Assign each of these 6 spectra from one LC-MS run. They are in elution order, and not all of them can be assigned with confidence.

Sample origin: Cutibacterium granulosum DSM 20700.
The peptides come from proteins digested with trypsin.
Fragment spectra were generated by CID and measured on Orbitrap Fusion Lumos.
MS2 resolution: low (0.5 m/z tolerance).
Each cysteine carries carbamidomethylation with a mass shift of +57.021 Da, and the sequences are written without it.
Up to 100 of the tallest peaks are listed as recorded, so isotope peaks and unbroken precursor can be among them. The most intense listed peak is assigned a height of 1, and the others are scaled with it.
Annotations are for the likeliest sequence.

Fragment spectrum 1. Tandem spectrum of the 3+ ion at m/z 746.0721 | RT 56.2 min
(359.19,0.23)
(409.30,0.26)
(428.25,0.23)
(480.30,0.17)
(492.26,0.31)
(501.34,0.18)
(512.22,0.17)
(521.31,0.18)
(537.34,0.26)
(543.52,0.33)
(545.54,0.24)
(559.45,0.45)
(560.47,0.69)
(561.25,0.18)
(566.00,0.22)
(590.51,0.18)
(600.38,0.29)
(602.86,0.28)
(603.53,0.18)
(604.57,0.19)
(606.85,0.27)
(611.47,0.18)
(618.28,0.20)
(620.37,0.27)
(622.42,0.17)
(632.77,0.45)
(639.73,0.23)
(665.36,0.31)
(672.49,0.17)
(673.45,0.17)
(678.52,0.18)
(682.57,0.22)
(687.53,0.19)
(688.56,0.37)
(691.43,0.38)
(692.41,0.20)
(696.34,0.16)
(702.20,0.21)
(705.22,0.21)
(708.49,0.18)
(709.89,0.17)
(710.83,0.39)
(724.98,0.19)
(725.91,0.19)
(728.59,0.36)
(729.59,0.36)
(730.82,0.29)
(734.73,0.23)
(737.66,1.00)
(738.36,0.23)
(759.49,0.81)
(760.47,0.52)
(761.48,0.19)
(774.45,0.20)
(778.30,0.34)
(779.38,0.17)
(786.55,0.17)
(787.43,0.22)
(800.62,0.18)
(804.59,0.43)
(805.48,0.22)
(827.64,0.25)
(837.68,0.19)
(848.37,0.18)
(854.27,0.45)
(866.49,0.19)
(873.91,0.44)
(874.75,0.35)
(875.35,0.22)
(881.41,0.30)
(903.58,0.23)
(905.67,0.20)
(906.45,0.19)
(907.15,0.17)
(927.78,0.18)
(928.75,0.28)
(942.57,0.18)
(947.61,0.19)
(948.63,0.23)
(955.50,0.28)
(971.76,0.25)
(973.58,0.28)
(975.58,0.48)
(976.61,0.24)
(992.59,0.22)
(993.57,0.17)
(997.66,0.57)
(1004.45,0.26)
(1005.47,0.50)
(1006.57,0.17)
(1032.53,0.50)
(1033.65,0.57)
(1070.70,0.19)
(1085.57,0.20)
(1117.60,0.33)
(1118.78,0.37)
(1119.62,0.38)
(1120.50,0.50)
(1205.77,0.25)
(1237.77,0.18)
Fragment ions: y3 +LAR 359.19, y5 +AL 543.52, y6 +E 672.49, y7 +S 759.49, y9 +N[Deamidated]T 975.58, y10 +G 1032.53, y11 +S 1119.62, y11²⁺ 560.47, y14²⁺ +EGL 709.89, y18²⁺ 927.78, y20²⁺ +VG 1005.47, b9 947.61, b11 +GL 1117.60, b11²⁺ 559.45, b12²⁺ +S 602.86, y9 M+1 976.61
Rank 1: ILVGHGQLEGLSGN[Deamidated]TSEALLAR (90%)
Modifications: deamidation on N14
Protein's organism: Cutibacterium granulosum

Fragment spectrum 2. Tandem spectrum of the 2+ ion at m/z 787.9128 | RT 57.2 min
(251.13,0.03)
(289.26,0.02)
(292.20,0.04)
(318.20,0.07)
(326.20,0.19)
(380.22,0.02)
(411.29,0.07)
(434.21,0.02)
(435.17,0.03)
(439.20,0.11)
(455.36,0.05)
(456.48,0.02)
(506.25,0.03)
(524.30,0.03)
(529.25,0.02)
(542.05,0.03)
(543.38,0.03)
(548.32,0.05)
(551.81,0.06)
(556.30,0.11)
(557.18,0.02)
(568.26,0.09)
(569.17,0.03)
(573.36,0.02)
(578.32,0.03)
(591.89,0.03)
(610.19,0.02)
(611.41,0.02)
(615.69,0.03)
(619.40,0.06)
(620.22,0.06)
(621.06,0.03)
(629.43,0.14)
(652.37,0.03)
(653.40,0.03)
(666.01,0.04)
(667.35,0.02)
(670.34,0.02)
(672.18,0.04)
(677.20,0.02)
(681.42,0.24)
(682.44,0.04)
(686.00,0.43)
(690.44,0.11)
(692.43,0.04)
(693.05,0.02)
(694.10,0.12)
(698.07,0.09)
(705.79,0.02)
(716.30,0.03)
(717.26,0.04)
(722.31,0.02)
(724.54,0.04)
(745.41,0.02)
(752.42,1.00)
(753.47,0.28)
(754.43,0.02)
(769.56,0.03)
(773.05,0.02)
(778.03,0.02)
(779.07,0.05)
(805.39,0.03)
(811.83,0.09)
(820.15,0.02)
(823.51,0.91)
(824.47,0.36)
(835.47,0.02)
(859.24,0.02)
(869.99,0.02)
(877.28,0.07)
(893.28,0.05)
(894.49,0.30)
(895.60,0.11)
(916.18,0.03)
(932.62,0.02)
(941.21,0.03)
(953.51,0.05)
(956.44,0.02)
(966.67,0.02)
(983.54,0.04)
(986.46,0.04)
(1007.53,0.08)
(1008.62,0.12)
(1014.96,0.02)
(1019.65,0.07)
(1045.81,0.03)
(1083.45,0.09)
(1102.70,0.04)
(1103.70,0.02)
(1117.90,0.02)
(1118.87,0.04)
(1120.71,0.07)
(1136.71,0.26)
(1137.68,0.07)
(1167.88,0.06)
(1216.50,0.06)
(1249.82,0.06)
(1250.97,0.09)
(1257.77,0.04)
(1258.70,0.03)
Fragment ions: y2 +IW 318.20, y3 +H 455.36, y4 +T 556.30, y7 +APV 823.51, y8 +A 894.49, y9 +L 1007.53, y10 +E 1136.71, y12²⁺ +HI 694.10, b3 +MGH 326.20, b4 +I 439.20, b5 +E 568.26, b6 +L 681.42, b10 1019.65, b11 +T 1120.71, b12 +H 1257.77, b12²⁺ 629.43, b13²⁺ +I 686.00, a4 411.29, y6 or b7 752.42, y4 M+1 557.18, b5 M+1 569.17, b6 M+1 682.44, y7 M+1 824.47, y8 M+1 895.60, y10 M+1 1137.68, b12 M+1 1258.70
Rank 1: MGHIELAAPVTHIW (99%)
Modifications: none
Protein's organism: Cutibacterium granulosum
Termini: one end was not made by the enzyme

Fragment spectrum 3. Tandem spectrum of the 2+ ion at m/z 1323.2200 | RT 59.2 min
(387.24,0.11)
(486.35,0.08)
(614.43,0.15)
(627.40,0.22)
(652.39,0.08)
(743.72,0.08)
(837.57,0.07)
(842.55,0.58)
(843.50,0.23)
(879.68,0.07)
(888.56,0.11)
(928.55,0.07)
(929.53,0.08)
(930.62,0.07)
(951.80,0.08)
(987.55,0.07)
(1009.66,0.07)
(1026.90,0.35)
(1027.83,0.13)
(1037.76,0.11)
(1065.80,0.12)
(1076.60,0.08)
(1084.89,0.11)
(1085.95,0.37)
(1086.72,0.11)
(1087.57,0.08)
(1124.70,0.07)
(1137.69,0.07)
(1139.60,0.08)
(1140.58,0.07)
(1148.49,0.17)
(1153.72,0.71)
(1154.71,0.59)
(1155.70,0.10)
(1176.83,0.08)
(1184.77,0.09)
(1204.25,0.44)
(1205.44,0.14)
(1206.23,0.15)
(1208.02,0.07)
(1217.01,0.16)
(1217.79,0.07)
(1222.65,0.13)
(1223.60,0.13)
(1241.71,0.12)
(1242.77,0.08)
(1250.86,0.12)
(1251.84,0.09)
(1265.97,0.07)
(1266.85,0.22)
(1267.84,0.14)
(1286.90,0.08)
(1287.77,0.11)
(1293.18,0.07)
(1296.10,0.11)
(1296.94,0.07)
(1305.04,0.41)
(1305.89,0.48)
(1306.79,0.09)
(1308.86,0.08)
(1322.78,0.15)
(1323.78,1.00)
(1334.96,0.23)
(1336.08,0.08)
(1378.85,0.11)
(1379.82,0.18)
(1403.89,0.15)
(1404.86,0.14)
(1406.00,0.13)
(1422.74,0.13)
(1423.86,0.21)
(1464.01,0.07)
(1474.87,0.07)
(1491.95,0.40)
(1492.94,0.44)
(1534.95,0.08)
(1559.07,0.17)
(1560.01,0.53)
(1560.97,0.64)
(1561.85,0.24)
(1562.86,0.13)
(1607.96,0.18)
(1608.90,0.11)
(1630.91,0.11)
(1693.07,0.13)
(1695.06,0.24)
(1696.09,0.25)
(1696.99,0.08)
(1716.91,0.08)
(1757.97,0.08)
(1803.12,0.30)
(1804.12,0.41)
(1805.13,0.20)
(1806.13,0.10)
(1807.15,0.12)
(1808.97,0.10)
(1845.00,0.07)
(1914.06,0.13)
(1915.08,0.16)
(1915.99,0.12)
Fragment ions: y3 +PDR 387.24, y4 +V 486.35, y5 +K 614.43, y7 +VE 842.55, y10 +PVD 1153.72, y11 +L 1266.85, y12 +H 1403.89, y14 +GF 1607.96, y15 +S 1695.06, y20²⁺ 1148.49, y21²⁺ +H 1217.01, b5 627.40, b7 +PL 837.57, b9 +LS 1037.76, b11 +GF 1241.71, b12 +H 1378.85, b13 +L 1491.95, b16 +PVD 1803.12, b13-NH3 1474.87, y7 M+1 843.50, y10 M+1 1154.71, b11 M+1 1242.77, y11 M+1 1267.84, y12 M+1 1404.86, b13 M+1 1492.94, y14 M+1 1608.90, y15 M+1 1696.09, b16 M+1 1804.12
Rank 1: LVHNYPLLSGFHLPVDVEKVPDR at M+1 (99%)
Modifications: none

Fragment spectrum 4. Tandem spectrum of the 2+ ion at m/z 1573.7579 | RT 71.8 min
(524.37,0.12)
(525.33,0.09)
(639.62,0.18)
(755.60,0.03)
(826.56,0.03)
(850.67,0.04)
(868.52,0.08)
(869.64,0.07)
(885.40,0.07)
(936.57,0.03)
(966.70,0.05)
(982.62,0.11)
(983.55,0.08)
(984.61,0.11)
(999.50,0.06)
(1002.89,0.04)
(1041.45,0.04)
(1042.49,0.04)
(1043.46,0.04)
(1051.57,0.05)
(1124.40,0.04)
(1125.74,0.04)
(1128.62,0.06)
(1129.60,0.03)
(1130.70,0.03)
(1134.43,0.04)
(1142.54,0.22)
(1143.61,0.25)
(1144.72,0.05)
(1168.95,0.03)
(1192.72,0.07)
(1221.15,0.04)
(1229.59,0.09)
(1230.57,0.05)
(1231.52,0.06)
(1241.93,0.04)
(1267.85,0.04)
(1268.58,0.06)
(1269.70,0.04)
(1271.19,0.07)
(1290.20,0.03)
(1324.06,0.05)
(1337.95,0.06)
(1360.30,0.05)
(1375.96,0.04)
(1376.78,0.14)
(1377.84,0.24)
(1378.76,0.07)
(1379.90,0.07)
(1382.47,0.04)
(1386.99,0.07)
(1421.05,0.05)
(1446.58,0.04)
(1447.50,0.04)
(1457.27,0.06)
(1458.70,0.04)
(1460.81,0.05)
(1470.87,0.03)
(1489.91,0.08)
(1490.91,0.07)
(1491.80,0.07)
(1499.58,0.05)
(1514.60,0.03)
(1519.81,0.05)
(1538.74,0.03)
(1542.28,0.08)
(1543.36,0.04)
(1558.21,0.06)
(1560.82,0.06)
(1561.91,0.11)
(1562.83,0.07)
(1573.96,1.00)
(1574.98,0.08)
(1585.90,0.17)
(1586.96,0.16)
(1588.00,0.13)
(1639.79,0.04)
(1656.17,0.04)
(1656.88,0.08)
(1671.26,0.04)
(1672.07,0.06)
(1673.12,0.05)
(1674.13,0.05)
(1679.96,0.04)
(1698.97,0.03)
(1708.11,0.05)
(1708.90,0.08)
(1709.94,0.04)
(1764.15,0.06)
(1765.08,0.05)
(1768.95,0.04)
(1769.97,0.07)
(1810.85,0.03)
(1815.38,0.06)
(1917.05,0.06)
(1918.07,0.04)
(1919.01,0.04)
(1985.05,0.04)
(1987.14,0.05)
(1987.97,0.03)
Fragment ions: y4 524.37, y5 +D 639.62, y7 +MD 885.40, y8 +V 984.61, y9 +G 1041.45, y10 +S 1128.62, y11 +T 1229.59, y12 +F 1376.78, y13 +L 1489.91, y14 +A 1560.82, b8 868.52, b9 +N 982.62, b10 +C 1142.54, b16 1768.95, y18-H2O 1985.05, b8-H2O 850.67, b10-NH3 1125.74, b9 M+1 983.55, y10 M+1 1129.60, y11 M+1 1230.57, y13 M+1 1490.91
Rank 1: ILFGTQAHNCPPTFALFTSGVMDDSYVR at M+2 (55%) or ILFGTQAHN[Deamidated]CPPTFALFTSGVMDDSYVR at M+1 (35%) or ILFGTQ[Deamidated]AHNCPPTFALFTSGVMDDSYVR at M+1 (5%)

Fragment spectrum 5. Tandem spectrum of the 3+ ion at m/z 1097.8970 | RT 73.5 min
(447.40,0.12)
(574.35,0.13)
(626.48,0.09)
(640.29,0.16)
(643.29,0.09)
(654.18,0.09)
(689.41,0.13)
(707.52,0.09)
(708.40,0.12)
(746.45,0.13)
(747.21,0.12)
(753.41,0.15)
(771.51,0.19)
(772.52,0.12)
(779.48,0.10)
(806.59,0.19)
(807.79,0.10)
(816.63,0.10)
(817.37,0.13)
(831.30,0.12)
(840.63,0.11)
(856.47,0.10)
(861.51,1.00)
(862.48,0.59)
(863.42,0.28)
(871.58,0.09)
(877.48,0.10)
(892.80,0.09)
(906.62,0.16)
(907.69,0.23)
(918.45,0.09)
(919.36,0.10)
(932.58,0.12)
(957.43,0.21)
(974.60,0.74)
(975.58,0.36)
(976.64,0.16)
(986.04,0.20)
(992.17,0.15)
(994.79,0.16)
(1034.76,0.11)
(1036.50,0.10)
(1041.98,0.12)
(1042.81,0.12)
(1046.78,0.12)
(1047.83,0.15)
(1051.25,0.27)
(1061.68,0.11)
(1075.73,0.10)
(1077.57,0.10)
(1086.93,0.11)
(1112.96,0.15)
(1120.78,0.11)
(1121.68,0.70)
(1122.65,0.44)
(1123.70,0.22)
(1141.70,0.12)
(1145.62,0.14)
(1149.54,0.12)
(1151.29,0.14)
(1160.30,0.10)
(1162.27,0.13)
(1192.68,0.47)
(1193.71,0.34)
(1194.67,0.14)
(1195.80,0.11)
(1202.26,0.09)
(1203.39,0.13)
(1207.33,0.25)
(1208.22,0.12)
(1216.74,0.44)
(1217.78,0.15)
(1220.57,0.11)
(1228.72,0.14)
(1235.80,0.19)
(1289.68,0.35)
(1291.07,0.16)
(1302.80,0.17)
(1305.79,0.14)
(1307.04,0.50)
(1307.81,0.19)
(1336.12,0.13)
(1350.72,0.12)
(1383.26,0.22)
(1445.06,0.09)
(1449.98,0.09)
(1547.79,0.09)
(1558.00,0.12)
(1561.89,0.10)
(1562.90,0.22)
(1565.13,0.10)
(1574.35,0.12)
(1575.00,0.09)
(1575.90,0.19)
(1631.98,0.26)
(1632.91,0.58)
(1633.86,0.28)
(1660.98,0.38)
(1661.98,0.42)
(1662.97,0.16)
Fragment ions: y6 574.35, y7 +D 689.41, y8 +G 746.45, y9 +N[Deamidated] 861.51, y10 +I 974.60, y11 +F 1121.68, y12 +A 1192.68, y13 +L 1305.79, y16 +PTA 1575.00, y17 +G 1631.98, y17²⁺ 816.63, b9 906.62, b15 1561.89, b16 +V 1660.98, b16²⁺ 831.30, b29²⁺ 1445.06, y9 M+1 862.48, y10 M+1 975.58, y11 M+1 1122.65, b16 M+1 1661.98
Rank 1: IAVHEAGIDGLDEQLVGPTALAFIN[Deamidated]GDVADAAK (95%)
Modifications: deamidation on N25
Protein's organism: Cutibacterium granulosum

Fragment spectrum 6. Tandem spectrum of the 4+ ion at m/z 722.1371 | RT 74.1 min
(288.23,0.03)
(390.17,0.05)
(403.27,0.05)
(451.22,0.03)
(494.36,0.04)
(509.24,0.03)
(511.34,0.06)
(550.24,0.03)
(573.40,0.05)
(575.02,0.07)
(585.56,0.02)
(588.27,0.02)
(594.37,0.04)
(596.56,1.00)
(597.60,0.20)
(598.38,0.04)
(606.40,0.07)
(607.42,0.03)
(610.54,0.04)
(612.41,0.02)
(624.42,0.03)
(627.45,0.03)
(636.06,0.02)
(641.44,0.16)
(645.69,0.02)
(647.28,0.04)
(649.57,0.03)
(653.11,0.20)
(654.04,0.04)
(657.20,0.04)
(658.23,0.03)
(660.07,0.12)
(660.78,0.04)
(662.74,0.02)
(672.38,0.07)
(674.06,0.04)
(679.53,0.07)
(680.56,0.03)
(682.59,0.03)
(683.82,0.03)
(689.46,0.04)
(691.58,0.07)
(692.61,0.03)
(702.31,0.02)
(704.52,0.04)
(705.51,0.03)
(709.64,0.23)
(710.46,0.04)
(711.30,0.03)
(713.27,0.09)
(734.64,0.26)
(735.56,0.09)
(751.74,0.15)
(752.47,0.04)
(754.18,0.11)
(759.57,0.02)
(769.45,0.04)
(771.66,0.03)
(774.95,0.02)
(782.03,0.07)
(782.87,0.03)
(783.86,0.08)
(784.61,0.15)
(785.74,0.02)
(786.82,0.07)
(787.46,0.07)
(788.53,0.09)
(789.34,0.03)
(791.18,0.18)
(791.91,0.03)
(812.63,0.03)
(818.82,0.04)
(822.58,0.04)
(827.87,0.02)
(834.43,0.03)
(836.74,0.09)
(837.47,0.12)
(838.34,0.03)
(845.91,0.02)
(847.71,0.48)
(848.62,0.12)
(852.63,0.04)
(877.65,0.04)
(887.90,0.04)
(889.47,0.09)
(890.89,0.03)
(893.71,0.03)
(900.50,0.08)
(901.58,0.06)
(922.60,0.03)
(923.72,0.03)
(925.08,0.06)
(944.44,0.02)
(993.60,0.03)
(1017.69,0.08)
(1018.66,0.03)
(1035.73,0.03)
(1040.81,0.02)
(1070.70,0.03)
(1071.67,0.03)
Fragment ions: y11²⁺ 596.56, y12²⁺ +L 653.11, y13²⁺ +Y 734.64, b5 627.45, b7 +AA 769.45, b8 +M 900.50, b12²⁺ 660.07, b13²⁺ +V 709.64, b15²⁺ +YL 847.71, y14²⁺ or b21³⁺ 783.86, b14²⁺ or y22³⁺ 791.18
Rank 1: RLDEIAAMGFDVVYLPPIHPIGSAFR at M+1 (70%) or something else (30%)